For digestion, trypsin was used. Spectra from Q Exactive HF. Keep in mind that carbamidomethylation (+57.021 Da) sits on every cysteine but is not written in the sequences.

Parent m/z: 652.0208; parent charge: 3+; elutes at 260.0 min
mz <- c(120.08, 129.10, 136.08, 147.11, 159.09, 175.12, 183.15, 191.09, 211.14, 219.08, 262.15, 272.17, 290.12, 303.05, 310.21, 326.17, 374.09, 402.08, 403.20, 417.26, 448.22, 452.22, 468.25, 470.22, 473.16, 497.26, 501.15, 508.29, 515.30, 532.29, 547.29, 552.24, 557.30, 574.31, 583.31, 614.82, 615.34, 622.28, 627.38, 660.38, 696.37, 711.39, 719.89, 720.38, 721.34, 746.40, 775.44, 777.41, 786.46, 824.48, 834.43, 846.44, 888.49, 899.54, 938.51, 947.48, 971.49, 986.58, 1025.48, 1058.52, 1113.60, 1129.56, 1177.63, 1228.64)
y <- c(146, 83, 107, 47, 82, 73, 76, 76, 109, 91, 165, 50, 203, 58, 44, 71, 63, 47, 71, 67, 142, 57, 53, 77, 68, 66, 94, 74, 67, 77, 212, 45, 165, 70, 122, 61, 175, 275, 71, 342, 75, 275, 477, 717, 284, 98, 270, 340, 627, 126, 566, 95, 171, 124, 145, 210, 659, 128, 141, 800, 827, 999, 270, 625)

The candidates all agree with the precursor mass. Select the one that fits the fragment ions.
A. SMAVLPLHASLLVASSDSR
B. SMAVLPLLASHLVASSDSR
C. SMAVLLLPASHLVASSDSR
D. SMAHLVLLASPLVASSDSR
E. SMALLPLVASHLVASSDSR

Option E, SMALLPLVASHLVASSDSR. Ion matches (b and y): 7 for A, 10 for B, 10 for C, 7 for D and 14 for E.

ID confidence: 99%
Explained peaks: y1 at 175.12, int LP-CO at 183.15, a2 at 191.09, int LP at 211.14, b2 at 219.08, y2 at 262.15, b3 at 290.12, int PLV at 310.21, b4 at 403.20, y12^2+ at 614.82, y6 at 622.28, y14^2+ at 719.89, y7 at 721.34, y8 at 834.43, y9 at 971.49, y10 at 1058.52, y11 at 1129.56, y12 at 1228.64